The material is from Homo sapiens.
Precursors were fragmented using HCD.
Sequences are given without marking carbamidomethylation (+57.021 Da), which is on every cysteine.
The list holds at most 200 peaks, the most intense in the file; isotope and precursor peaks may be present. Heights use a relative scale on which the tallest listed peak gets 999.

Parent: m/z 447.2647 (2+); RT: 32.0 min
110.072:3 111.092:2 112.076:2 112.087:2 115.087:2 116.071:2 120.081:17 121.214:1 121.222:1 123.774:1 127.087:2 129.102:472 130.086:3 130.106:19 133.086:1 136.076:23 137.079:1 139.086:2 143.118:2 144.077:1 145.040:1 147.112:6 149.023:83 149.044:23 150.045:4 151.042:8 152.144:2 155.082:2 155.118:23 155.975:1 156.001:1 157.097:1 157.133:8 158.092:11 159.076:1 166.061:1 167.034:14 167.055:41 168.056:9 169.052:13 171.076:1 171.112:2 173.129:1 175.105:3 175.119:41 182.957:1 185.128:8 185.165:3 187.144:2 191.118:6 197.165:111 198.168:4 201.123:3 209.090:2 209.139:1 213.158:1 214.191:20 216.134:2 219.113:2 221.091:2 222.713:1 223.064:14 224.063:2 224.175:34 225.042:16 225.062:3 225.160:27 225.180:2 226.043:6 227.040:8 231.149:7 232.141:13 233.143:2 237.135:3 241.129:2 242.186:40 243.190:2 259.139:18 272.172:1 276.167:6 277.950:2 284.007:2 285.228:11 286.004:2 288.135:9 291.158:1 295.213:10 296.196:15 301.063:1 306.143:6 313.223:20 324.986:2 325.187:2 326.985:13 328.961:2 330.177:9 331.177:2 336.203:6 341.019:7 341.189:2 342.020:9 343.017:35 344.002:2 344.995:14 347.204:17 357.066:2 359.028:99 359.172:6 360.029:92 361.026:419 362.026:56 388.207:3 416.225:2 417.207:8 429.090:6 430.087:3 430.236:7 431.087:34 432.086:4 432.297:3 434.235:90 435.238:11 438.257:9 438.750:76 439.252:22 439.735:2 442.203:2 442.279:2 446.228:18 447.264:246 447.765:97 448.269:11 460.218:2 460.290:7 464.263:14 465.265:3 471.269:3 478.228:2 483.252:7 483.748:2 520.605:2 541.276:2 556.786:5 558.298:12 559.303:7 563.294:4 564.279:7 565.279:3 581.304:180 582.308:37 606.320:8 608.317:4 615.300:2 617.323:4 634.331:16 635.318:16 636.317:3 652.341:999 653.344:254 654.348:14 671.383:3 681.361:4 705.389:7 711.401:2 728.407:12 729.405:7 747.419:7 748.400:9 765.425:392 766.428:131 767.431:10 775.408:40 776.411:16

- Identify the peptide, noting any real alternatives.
  KIAFSATR
How sure: almost certain

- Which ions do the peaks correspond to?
  112.087 = imm R-17; 120.081 = imm F; 157.133 = internal IA-28; 158.092 = y(1)-17; 159.076 = internal SA; 175.119 = y(1); 185.128 = internal IA; 191.118 = internal AF-28; 214.191 = a(2); 219.113 = internal AF; 224.175 = b(2)-18; 225.160 = b(2)-17; 242.186 = b(2); 243.190 = b(2)+i; 259.139 = y(2)-17; 276.167 = y(2); 285.228 = a(3); 288.135 = internal AFS-18; 291.158 = y(5)^2; 295.213 = b(3)-18; 296.196 = b(3)-17; 306.143 = internal AFS; 313.223 = b(3); 330.177 = y(3)-17; 347.204 = y(3); 416.225 = y(4)-18; 417.207 = y(4)-17; 432.297 = a(4); 434.235 = y(4); 435.238 = y(4)+i; 438.257 = parent-18^2; 438.750 = parent-17^2; 439.252 = parent-17^2+i; 442.279 = b(4)-18; 447.264 = parent^2; 447.765 = parent^2+i; 448.269 = parent^2+2i; 460.290 = b(4); 563.294 = y(5)-18; 564.279 = y(5)-17; 565.279 = y(5)-17+i; 581.304 = y(5); 582.308 = y(5)+i; 634.331 = y(6)-18; 635.318 = y(6)-17; 636.317 = y(6)-17+i; 652.341 = y(6); 653.344 = y(6)+i; 654.348 = y(6)+2i; 747.419 = y(7)-18; 748.400 = y(7)-17; 765.425 = y(7); 766.428 = y(7)+i; 767.431 = y(7)+2i

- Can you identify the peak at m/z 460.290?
  The peak at m/z 460.290 comes from b(4), that is, the first 4 residues (KIAF), charge 1+.

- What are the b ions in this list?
  b2, b3 and b4.

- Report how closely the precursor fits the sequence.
  Error in ppm: +2.0 (calculated m/z 447.2638).